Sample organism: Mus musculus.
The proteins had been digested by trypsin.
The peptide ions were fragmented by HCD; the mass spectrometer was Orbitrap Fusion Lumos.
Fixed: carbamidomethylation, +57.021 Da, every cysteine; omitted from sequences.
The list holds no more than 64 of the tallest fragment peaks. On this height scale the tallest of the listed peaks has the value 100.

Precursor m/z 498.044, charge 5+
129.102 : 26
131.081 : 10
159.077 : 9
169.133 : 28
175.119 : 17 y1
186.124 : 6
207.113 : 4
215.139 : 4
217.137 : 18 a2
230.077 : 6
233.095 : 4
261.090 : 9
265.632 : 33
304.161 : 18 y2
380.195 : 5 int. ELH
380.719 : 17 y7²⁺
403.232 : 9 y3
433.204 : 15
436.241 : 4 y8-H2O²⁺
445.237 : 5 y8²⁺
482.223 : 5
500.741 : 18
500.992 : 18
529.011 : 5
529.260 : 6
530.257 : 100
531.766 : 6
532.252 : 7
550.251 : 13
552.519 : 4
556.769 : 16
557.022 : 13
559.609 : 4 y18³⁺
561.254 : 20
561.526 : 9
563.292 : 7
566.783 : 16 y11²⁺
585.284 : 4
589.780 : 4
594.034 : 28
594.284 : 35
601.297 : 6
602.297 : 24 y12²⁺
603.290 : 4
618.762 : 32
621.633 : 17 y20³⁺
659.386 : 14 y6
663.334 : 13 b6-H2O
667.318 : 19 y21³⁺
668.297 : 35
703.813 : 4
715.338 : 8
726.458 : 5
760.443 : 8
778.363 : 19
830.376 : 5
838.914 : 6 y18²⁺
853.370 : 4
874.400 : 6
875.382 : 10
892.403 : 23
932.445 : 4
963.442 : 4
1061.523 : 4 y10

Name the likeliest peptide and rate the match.
LMELHGEGGSSGKAAGDETGAKVER
Probability correct: 99%

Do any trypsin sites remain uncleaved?
The missed-cleavage count is 2, with no cut after K13 and K22.